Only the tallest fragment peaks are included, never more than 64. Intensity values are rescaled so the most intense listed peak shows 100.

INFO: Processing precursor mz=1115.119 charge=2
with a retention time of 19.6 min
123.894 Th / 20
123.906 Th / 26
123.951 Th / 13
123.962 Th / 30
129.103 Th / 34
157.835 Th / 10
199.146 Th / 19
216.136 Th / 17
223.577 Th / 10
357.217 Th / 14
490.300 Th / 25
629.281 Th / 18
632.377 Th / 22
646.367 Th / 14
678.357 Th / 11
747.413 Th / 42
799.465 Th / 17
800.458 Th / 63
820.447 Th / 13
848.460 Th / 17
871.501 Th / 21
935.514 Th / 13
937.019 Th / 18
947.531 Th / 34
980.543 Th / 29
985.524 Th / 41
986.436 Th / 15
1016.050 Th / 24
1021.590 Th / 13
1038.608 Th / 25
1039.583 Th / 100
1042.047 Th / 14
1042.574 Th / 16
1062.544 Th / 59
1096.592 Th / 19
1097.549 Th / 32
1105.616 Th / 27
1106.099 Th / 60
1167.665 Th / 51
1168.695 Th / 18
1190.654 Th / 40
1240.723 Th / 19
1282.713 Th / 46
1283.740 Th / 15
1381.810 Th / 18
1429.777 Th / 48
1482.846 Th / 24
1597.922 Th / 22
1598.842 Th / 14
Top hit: VVASKFDTVDKPAAPAAATQ[Deamidated]LK
Certainty: 95%
Formula: C100H165N25O32 | Calculated monoisotopic mass: 2228.2052 Da | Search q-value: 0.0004 | From protein: S-layer protein (slp, Q6M088) | Order not shown by the fragments: K5-F6, P12-A13, P15-A18, T19-Q20
Annotation: 1039.583 y11; 800.458 y8; 1106.099 prec-H2O++; 1062.544 b10; 1167.665 y12; 1429.777 b14; 1282.713 y13; 747.413 b7; 985.524 b20++; 1190.654 b11; 129.103 y1-H2O; 947.531 b9; 980.543 y19++; 490.300 y4; 1482.846 y15; 1016.050 y20++; 632.377 b6; 871.501 y9; 199.146 b2; 937.019 y18++; 216.136 internal SK; 848.460 b8; 1042.047 b21++; 357.217 b4; 1021.590 y11-H2O

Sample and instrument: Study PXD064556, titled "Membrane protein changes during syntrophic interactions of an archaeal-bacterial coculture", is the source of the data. The study covers Nitratidesulfovibrio vulgaris str. Hildenborough and Methanococcus maripaludis S2. The proteins were cleaved with trypsin. Acquired on Orbitrap Exploris 480 with HCD.